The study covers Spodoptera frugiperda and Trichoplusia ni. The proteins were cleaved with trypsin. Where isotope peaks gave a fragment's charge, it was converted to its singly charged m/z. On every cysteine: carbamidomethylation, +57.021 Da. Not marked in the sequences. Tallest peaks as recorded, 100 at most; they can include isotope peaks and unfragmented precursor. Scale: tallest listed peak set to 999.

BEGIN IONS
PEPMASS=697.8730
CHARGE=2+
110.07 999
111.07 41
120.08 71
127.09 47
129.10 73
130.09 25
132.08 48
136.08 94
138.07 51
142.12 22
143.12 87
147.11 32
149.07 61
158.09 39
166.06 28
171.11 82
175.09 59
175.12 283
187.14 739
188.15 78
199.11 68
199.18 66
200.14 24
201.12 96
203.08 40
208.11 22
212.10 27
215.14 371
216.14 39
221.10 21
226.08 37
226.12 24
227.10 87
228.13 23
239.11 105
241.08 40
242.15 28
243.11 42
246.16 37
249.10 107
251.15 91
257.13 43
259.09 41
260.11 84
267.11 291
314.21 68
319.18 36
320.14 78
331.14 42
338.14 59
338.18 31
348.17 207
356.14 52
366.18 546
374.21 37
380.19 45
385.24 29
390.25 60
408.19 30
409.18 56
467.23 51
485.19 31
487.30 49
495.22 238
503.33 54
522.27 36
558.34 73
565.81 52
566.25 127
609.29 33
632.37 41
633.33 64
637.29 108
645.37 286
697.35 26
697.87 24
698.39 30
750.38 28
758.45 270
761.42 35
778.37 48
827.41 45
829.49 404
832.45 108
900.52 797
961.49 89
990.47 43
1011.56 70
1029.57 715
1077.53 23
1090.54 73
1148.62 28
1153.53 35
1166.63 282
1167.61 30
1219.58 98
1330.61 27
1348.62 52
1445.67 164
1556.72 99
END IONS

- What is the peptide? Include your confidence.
  DLHEAALSALQAR (very high, 99%)

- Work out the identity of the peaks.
  175.12 → y1
246.16 → y2
374.21 → y3
487.30 → y4
558.34 → y5
645.37 → y6
758.45 → y7
829.49 → y8
900.52 → y9
1029.57 → y10
1166.63 → y11
366.18 → b3
495.22 → b4
566.25 → b5
637.29 → b6
750.38 → b7
158.09 → y1-NH3
1011.56 → y10-H2O
1148.62 → y11-H2O
348.17 → b3-H2O
201.12 → a2
338.18 → a3
467.23 → a4
609.29 → a6
697.87 → prec++
239.11 → int HE-CO
242.15 → int LQ
249.10 → int HE-H2O
251.15 → int LH
267.11 → int HE
320.14 → int HEA-H2O
338.14 → int HEA
380.19 → int LHE
385.24 → int LSAL
409.18 → int HEAA
110.07 → H immonium
111.07 → H immonium isotope

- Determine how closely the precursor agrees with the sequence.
  The m/z calculates to 697.8730, so the error is +0.1 ppm.

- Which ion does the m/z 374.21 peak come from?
  m/z 374.21 is y3: the last 3 residues (QAR), charge 1+.

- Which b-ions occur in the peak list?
  b3, b4, b5, b6 and b7.

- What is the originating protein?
  SFRICE_000112 (SFRICE_000112, A0A2H1VZ07, Spodoptera frugiperda), residues 1328 to 1340; number of other genes with the same peptide: 2.